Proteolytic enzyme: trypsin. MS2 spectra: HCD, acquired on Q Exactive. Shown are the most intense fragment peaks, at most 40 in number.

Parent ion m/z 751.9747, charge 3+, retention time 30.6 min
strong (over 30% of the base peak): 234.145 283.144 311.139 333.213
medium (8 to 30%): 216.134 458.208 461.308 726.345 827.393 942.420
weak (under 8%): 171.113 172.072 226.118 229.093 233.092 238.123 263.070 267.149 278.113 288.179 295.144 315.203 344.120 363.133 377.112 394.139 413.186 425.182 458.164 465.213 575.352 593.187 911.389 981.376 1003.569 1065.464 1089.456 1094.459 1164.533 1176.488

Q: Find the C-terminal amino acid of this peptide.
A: K (lysine).

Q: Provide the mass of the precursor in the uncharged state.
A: With 1.00728 as the proton mass, (m/z − 1.00728) × 3 = 2252.902 Da.

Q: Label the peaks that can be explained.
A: 234.145 y2+ +SK | 333.213 y3+ +V | 461.308 y4+ +K | 575.352 y5+ +N | 288.179 y5++ | 726.345 y6+ +C[+47.9847] | 827.393 y7+ +T | 942.420 y8+ +D | 1089.456 y9+ +M[+15.9949] | 1176.488 y10+ +S | 311.139 b2+ +YF | 458.208 b3+ +F | 216.134 y2-H2O+ | 315.203 y3-H2O+ | 283.144 a2+ | 172.072 internal-NG | 229.093 internal-NGG | 263.070 internal-M[+15.9949]D | 267.149 internal-FF-CO | 278.113 internal-YN | 295.144 internal-FF | 344.120 internal-GGND | 394.139 internal-C[+47.9847]NK | 425.182 internal-FYN

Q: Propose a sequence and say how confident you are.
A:
  YFFYNGGNDSM[+15.9949]DTC[+47.9847]NKVSK - good

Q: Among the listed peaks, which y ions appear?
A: y2, y3, y4, y5, y6, y7, y8, y9 and y10.

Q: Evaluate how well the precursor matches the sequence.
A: Calc. m/z 751.9736, error +1.4 ppm.